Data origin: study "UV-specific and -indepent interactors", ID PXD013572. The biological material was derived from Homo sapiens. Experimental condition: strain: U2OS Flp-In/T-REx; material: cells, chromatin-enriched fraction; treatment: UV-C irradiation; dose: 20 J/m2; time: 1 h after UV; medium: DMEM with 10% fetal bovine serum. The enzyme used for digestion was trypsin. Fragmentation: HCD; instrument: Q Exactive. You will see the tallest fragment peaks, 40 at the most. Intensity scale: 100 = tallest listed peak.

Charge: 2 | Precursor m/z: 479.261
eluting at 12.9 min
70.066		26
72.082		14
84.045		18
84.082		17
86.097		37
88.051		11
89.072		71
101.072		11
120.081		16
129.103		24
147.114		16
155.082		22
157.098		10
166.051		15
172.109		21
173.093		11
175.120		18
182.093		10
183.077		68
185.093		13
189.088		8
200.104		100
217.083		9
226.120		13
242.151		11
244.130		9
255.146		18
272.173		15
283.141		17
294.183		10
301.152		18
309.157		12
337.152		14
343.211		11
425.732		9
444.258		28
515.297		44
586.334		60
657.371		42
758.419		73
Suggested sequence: ATAQPSQVR, more likely than not, 80% or GVSQAPTAAR, less likely, 10%
More than one sequence is compatible with the scan.
Measured neutral mass: 956.507 Da
Assigned peaks, assuming the first: 175.120 (y1) | 586.334 (y5) | 173.093 (b2) | 244.130 (b3) | 155.082 (b2-H2O) | 226.120 (b3-H2O) | 70.066 (immonium P) | 72.082 (immonium V) | 84.045 (immonium Q-NH3) | 101.072 (immonium Q)